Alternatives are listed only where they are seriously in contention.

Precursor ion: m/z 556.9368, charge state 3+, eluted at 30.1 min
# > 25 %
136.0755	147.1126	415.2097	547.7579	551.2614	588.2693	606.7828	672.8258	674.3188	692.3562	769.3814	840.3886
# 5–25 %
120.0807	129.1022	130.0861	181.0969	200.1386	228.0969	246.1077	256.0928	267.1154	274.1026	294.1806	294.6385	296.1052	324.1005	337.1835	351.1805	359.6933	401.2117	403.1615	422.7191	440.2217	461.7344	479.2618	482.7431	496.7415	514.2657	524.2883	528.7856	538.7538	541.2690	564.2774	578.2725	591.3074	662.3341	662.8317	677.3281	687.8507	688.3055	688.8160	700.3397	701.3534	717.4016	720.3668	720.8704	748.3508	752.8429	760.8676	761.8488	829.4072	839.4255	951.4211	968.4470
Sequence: MYRHLQYYGYFK [near certain, 99%]
Modified residues: none | Elemental formula: C81H109N19O18S | Calculated mass: 1667.7919 Da | Error: -2.0 ppm | Explained intensity: 51% | Bonds covered: 10 of 11 | Measured neutral mass: 1667.789 Da
Fragment matches: imm. F (120.0807) | y1-H2O (129.1022) | y1-NH3 (130.0861) | imm. Y (136.0755) | y1 (147.1126) | a2 (267.1154) | y2 (294.1806) | b4++ (294.6385) | b5++ (351.1805) | b6++ (415.2097) | y3-NH3 (440.2217) | b7++ (496.7415) | y4 (514.2657) | y8++ (541.2690) | parent-NH3+++ (551.2614) | b8++ (578.2725) | b4 (588.2693) | b9++ (606.7828) | y5 (677.3281) | y10++ (687.8507) | b5 (701.3534) | b11-H2O++ (752.8429) | y11-NH3++ (760.8676) | b11++ (761.8488) | y11++ (769.3814) | b6 (829.4072) | y6 (840.3886) | y7-NH3 (951.4211) | y7 (968.4470)

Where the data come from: Conditions of this sample: run type: standard. MS/MS fragmentation: HCD. Material: synthetic peptides.